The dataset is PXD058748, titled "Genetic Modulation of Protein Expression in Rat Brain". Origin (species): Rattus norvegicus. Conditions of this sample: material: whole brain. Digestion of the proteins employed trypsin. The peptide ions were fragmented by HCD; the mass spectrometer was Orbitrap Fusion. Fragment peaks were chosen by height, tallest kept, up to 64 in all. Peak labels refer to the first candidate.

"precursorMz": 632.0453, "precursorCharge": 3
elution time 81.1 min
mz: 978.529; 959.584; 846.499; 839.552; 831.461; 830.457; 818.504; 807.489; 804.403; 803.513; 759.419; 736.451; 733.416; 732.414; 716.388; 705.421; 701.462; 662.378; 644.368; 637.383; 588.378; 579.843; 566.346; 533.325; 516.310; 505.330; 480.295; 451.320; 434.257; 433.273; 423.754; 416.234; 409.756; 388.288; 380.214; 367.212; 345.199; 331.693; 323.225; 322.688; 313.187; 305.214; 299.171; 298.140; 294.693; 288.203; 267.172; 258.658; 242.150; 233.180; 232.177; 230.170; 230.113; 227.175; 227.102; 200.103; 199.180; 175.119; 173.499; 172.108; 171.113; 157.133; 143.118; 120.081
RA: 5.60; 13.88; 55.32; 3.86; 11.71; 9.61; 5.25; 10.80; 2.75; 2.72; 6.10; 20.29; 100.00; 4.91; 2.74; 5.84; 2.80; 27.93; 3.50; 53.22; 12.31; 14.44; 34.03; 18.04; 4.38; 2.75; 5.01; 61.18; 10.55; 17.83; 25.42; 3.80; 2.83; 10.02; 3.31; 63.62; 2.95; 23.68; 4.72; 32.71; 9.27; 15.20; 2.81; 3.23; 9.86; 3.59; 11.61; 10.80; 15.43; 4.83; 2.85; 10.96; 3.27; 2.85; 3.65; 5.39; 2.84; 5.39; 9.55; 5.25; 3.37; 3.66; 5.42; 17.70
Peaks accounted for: internal AV-CO (143.118) | internal AV (171.113) | internal QA-CO (172.108) | internal IL-CO (199.180) | internal QA (200.103) | internal IL (227.175) | internal TQ (230.113) | internal LQ (242.150) | internal QAV (299.171) | intact tag (305.214) | internal QAI (313.187) | b1 (433.273) | y1 (451.320) | b2-H2O (516.310) | y2 (566.346) | y3 (637.383) | b3-H2O (644.368) | b3 (662.378) | a4 (705.421) | b4-NH3 (716.388) | b4 (733.416) | y4 (736.451) | y5 (807.489) | a5 (818.504) | b5 (846.499) | b6 (959.584)
Best candidate: [+304.2071]-QTQAILQAVADK[+304.2071] (very strong, 99%)
PTMs: a TMTpro tag on the N-terminus and a TMTpro tag on K12
Elemental formula: C71[13C]14H146N18[15N]4O25
Calculated monoisotopic mass: 1893.1181 Da
Backbone bonds with an ion: 10 of 11
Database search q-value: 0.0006
Source protein: A-kinase anchor protein 12 (Akap12, Q5QD51)
Organism: Rattus norvegicus
Residues the ladder does not order: T2-Q3